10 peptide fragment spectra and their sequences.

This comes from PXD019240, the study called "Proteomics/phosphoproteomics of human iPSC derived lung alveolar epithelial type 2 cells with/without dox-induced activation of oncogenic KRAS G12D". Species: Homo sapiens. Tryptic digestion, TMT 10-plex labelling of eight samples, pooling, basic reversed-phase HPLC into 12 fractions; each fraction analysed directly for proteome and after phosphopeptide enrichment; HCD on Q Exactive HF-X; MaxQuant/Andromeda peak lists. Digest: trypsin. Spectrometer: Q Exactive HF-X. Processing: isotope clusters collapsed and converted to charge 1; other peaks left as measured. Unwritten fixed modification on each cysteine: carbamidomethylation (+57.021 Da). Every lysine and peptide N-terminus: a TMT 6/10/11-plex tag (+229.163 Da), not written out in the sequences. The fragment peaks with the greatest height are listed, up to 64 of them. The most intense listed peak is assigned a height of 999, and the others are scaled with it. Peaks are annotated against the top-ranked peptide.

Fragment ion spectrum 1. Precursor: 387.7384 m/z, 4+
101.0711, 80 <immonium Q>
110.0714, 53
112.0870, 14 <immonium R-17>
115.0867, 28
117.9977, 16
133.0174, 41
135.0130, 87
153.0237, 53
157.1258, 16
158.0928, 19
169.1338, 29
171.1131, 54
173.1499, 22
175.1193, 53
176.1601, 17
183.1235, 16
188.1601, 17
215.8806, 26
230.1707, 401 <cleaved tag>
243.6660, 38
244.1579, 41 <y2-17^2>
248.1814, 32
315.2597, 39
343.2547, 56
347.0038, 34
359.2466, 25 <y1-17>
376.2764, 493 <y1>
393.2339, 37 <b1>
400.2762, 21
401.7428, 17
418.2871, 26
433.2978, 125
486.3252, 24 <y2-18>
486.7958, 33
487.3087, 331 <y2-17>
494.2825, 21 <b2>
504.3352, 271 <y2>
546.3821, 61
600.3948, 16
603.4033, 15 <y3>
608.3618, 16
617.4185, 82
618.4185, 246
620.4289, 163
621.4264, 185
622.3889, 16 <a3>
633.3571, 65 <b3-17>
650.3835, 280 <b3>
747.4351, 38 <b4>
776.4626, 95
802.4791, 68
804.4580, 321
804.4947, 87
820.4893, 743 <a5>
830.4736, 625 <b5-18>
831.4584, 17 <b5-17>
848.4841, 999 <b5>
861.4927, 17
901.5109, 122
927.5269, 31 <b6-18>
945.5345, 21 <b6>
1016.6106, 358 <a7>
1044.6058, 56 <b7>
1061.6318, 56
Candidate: YTRPTPVQK 0.99
Error: +0.5 ppm | Intensity explained: 67%

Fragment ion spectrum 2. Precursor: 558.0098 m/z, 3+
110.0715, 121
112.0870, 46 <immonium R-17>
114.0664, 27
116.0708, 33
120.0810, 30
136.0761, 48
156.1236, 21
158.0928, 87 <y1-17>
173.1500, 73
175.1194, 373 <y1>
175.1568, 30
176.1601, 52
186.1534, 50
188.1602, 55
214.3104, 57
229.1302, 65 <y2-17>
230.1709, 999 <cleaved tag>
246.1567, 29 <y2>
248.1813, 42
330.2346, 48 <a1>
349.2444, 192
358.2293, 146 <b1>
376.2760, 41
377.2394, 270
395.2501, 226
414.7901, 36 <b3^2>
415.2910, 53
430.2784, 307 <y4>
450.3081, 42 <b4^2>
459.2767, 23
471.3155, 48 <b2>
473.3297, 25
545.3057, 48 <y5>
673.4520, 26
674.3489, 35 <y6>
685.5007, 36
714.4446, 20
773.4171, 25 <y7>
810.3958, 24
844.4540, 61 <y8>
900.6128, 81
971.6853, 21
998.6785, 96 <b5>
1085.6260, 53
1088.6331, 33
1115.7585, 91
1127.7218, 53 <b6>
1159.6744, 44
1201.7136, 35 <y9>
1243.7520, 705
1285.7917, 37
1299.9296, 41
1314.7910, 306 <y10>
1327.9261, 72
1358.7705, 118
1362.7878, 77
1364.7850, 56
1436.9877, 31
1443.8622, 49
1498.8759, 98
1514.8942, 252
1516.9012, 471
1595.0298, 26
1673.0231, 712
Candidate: QLKAVEDAIAR 0.99
Error: -0.6 ppm | Intensity explained: 38%

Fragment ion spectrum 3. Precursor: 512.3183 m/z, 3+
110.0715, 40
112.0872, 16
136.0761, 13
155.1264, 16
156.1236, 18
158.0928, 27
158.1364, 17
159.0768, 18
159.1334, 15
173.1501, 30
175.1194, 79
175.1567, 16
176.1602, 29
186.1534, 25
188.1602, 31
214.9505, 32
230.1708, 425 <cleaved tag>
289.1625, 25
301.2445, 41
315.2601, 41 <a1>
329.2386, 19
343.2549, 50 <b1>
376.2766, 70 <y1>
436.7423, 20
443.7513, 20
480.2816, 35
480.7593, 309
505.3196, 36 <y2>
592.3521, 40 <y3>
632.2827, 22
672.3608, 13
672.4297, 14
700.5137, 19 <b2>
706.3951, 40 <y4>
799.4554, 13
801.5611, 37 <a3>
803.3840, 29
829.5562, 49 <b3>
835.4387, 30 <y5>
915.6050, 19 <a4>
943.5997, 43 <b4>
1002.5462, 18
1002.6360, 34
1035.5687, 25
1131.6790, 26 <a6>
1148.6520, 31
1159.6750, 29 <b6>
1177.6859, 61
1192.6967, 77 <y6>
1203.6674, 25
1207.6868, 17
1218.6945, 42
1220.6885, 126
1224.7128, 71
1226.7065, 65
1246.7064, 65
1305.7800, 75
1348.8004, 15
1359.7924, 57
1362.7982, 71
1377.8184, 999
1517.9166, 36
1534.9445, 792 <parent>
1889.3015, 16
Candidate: IKENSEK 0.90
Error: -0.3 ppm | Intensity explained: 39%

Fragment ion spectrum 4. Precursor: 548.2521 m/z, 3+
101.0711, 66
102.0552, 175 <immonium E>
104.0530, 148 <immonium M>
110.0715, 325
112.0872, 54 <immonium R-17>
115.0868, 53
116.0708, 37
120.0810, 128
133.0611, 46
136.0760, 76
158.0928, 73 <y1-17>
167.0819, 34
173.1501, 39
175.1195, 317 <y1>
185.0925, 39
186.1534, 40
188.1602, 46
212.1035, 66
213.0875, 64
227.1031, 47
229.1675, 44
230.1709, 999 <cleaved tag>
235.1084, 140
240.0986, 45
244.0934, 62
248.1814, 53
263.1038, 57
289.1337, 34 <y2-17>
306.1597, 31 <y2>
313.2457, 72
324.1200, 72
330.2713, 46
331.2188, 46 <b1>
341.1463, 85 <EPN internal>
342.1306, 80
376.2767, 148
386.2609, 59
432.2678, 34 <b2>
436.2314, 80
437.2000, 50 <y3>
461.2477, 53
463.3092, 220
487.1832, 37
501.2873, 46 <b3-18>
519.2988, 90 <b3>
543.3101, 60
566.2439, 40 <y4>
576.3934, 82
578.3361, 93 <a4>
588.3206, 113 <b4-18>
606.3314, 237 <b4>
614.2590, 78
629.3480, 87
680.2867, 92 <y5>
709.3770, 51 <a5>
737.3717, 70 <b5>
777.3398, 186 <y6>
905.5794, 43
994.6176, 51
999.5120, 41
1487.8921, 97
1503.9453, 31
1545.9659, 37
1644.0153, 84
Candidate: TTSSMEPNEMMR 0.99
Error: -1.1 ppm | Intensity explained: 50%

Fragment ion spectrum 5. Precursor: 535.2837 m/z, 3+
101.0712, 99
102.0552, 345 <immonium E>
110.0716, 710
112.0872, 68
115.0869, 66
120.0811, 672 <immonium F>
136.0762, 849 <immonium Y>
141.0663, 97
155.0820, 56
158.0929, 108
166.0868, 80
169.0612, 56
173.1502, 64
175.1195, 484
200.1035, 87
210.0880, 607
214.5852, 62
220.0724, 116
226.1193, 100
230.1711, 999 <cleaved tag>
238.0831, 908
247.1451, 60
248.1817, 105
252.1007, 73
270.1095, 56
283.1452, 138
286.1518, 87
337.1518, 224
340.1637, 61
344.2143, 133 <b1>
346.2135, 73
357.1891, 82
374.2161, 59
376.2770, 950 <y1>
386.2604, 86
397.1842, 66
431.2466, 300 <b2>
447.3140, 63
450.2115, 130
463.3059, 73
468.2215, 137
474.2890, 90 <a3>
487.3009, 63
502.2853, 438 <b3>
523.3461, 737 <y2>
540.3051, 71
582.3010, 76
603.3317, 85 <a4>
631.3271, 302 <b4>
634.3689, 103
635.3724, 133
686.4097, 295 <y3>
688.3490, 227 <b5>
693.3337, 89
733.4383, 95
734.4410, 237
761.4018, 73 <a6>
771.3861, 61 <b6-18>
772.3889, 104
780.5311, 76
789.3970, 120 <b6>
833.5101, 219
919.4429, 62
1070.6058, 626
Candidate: NSAEGTEYFK 0.99
Error: -0.2 ppm | Intensity explained: 48%

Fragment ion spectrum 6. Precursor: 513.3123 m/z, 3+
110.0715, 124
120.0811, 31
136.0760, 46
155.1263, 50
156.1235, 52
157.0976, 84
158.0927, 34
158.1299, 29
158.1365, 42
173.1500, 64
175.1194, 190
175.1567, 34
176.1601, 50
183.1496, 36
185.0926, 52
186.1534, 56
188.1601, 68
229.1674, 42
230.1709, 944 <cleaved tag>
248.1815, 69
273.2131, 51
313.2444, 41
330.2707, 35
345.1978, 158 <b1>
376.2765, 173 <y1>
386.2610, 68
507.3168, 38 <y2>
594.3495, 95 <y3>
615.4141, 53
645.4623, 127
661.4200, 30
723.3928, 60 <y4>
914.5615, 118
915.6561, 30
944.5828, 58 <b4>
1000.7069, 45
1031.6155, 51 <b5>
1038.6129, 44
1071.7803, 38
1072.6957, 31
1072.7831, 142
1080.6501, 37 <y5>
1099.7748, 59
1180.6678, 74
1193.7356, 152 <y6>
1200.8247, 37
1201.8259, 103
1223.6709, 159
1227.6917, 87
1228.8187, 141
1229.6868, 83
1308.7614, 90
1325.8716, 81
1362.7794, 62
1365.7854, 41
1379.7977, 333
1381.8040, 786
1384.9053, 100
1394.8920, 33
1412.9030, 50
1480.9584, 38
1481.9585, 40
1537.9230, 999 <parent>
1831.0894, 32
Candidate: DLKESMK 0.90
Error: -0.2 ppm | Intensity explained: 38%

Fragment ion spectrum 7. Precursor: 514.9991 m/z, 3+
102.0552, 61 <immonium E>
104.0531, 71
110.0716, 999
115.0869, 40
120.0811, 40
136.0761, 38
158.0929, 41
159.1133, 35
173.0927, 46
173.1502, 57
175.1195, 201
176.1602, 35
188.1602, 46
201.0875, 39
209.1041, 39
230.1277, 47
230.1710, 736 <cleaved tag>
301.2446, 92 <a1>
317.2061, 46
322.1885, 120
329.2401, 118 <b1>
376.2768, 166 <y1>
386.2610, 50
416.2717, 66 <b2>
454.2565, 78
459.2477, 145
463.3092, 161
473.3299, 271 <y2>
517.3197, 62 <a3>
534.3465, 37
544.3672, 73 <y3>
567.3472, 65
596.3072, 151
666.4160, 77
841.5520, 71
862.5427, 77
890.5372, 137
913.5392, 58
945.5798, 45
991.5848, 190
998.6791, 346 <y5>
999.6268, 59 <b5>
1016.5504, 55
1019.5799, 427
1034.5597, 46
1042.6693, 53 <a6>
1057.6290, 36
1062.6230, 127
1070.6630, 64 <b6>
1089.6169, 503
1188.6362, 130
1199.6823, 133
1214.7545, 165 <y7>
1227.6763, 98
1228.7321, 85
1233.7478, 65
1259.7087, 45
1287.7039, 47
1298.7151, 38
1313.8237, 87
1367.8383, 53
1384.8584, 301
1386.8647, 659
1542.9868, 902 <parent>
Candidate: VSEPKAPK 0.99
Error: +0.3 ppm | Intensity explained: 34%

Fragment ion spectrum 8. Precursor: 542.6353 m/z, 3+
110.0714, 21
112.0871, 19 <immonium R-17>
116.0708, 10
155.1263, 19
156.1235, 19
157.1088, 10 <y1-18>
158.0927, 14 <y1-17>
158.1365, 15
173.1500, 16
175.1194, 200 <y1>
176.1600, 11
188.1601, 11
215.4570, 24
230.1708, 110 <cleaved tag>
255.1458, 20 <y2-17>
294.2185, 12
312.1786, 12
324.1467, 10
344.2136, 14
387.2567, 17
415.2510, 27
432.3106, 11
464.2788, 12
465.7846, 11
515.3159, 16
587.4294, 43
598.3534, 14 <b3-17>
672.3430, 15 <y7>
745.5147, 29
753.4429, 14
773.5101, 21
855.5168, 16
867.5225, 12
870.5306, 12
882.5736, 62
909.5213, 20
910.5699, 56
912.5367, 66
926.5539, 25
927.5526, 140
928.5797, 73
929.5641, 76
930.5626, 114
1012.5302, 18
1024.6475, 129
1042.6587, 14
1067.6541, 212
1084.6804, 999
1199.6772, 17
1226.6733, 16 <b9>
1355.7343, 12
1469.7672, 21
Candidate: TQRPLESGQAGPR 0.90
Error: -0.5 ppm | Intensity explained: 14%

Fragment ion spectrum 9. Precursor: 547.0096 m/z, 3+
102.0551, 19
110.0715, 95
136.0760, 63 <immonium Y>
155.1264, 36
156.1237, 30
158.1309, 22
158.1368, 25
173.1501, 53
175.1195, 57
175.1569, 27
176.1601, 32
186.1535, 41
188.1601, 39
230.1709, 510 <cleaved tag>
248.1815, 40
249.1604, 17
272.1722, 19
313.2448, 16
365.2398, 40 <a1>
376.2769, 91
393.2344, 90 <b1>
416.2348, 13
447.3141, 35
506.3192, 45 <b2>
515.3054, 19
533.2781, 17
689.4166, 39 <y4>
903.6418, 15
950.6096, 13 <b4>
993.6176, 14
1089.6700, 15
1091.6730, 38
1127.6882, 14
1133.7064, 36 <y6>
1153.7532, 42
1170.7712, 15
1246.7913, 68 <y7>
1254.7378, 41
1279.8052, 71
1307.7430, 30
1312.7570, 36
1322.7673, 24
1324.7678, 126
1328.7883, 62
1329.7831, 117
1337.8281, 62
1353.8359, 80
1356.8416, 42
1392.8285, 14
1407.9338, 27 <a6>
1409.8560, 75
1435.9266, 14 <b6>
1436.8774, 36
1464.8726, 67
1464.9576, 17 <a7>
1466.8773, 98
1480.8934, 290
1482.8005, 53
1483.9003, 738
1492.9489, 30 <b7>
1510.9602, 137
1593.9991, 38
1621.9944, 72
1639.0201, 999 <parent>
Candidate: YLSKKQGQ 0.90
Error: -0.2 ppm | Intensity explained: 38%

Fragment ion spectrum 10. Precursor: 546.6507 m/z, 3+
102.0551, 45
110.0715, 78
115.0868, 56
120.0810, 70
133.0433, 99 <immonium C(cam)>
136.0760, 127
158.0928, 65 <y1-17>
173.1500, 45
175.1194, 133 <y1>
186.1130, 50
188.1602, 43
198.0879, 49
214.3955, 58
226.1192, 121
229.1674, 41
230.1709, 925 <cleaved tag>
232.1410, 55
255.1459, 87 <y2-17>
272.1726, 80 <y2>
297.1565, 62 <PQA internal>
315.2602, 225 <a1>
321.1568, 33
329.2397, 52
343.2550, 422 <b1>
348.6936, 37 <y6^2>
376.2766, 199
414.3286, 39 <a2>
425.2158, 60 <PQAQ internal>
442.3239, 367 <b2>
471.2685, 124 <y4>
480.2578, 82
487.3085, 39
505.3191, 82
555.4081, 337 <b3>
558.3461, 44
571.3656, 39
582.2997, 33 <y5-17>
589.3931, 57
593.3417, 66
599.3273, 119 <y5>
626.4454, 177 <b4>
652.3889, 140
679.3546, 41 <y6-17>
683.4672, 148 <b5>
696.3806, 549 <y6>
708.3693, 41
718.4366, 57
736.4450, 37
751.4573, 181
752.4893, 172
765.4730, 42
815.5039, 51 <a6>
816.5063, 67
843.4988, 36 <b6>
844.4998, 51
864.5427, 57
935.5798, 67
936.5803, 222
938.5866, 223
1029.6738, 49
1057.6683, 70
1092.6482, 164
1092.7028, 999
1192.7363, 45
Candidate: IVLAGCVPQAQPR 0.99
Error: +1.0 ppm | Intensity explained: 50%